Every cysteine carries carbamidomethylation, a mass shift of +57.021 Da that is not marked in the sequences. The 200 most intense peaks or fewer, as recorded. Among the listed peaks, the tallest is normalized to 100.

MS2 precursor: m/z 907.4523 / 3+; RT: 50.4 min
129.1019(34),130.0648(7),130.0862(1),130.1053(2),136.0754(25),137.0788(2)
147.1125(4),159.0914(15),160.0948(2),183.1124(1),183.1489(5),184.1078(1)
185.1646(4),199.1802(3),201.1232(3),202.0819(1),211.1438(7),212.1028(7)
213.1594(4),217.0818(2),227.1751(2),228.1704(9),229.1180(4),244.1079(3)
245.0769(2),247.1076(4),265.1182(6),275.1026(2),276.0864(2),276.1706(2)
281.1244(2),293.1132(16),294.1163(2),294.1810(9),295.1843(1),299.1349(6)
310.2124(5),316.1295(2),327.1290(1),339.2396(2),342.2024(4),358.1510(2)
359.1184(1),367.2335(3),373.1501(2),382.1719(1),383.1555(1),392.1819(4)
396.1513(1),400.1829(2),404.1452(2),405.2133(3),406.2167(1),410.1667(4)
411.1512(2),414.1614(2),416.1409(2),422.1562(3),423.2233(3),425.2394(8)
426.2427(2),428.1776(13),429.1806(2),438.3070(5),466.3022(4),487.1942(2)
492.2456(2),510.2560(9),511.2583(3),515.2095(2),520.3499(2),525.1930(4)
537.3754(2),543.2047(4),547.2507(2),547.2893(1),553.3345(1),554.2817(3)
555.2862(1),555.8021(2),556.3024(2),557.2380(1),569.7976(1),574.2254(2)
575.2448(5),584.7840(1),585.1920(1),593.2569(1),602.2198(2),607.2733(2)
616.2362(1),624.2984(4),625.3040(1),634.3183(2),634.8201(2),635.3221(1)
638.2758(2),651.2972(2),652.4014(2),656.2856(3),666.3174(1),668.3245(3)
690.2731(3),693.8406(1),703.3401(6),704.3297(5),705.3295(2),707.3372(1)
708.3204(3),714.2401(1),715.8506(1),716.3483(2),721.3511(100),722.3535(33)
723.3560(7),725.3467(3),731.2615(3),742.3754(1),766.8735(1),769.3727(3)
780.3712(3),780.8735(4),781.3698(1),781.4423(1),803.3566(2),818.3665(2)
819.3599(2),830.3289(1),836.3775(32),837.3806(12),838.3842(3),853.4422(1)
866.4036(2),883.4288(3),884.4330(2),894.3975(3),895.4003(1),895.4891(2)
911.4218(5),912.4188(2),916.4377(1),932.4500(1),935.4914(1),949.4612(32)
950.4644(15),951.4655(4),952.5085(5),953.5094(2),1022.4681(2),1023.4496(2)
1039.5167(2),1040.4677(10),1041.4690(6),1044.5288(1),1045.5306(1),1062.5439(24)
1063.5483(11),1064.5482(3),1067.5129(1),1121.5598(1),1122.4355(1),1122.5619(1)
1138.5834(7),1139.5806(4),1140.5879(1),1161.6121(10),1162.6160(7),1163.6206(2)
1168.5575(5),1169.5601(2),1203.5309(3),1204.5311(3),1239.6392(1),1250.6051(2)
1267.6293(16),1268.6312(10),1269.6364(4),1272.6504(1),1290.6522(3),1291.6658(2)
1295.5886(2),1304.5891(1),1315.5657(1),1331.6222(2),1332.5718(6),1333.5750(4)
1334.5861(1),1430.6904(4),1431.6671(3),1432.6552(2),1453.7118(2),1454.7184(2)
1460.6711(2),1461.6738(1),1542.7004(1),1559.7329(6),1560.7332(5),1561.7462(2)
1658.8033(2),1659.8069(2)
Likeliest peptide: VKPLVDENGWEYEVLLDPNSEFK
Posterior probability: 99%
Molecular formula: C125H186N28O40 | Matched intensity: 80% | Measured neutral mass: 2719.335 Da
Ion assignments: 147.1125 = y1, 294.1810 = y2, 423.2233 = y3, 510.2560 = y4, 624.2984 = y5, 721.3511 = y6, 836.3775 = y7, 949.4612 = y8, 1062.5439 = y9, 1161.6121 = y10, 1290.6522 = y11, 1453.7118 = y12, 228.1704 = b2, 438.3070 = b4, 537.3754 = b5, 652.4014 = b6, 781.4423 = b7, 895.4891 = b8, 952.5085 = b9, 1138.5834 = b10, 569.7976 = b10^2, 1267.6293 = b11, 634.3183 = b11^2, 1430.6904 = b12, 715.8506 = b12^2, 1559.7329 = b13, 780.3712 = b13^2, 1658.8033 = b14, 129.1019 = y1-18, 130.0862 = y1-17, 276.1706 = y2-18, 405.2133 = y3-18, 492.2456 = y4-18, 607.2733 = y5-17, 703.3401 = y6-18, 704.3297 = y6-17, 818.3665 = y7-18, 1044.5288 = y9-18, 1272.6504 = y11-18, 211.1438 = b2-17, 520.3499 = b5-17, 1121.5598 = b10-17, 1250.6051 = b11-17, 707.3372 = b12-17^2, 1542.7004 = b13-17, 1239.6392 = a11, 184.1078 = int PN-28, 185.1646 = int LV-28, 199.1802 = int LL-28, 201.1232 = int EV-28, 202.0819 = int NS, 212.1028 = int PN, 213.1594 = int LV, 217.0818 = int SE, 227.1751 = int LL, 229.1180 = int EV, 244.1079 = int GW, 245.0769 = int DE, 265.1182 = int EY-28, 275.1026 = int EY-18, 281.1244 = int PNS-18, 293.1132 = int EY, 299.1349 = int PNS, 310.2124 = int PLV, 316.1295 = int WE, 327.1290 = int DPN, 339.2396 = int KPL, 342.2024 = int EVL, 358.1510 = int NGW, 359.1184 = int DEN, 373.1501 = int GWE, 392.1819 = int YEV, 404.1452 = int EYE-18, 414.1614 = int DPNS, 416.1409 = int DENG, 422.1562 = int EYE, 425.2394 = int PLVD, 428.1776 = int PNSE, 487.1942 = int ENGW, 554.2817 = int PLVDE, 575.2448 = int PNSEF, 668.3245 = int PLVDEN, 136.0754 = immonium Y, 159.0914 = immonium W, 130.1053 = y1-18 isotope, 137.0788 = immonium Y isotope, 160.0948 = immonium W isotope, 294.1163 = int EY isotope, 295.1843 = y2 isotope, 406.2167 = y3-18 isotope, 426.2427 = int PLVD isotope, 429.1806 = int PNSE isotope, 511.2583 = y4 isotope, 555.2862 = int PLVDE isotope, 625.3040 = y5 isotope, 634.8201 = b11^2 isotope, 635.3221 = b11^2 2nd isotope, 705.3295 = y6-17 isotope, 716.3483 = b12^2 isotope, 722.3535 = y6 isotope, 723.3560 = y6 2nd isotope, 780.8735 = b13^2 isotope, 781.3698 = b13^2 2nd isotope, 837.3806 = y7 isotope, 838.3842 = y7 2nd isotope, 950.4644 = y8 isotope, 951.4655 = y8 2nd isotope, 953.5094 = b9 isotope, 1063.5483 = y9 isotope, 1064.5482 = y9 2nd isotope, 1122.5619 = b10-17 isotope, 1139.5806 = b10 isotope, 1140.5879 = b10 2nd isotope, 1162.6160 = y10 isotope, 1163.6206 = y10 2nd isotope, 1268.6312 = b11 isotope, 1269.6364 = b11 2nd isotope, 1291.6658 = y11 isotope, 1454.7184 = y12 isotope, 1560.7332 = b13 isotope, 1561.7462 = b13 2nd isotope, 1659.8069 = b14 isotope

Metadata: Species: Prevotella intermedia ATCC 25611 = DSM 20706. Experimental condition: strain: ATCC 25611; medium: brain-heart infusion and tryptic soy broth with hemin, vitamin K and cysteine; time: 24 h growth. Protein cleavage by trypsin. Mass spectrometer used: Orbitrap Fusion Lumos.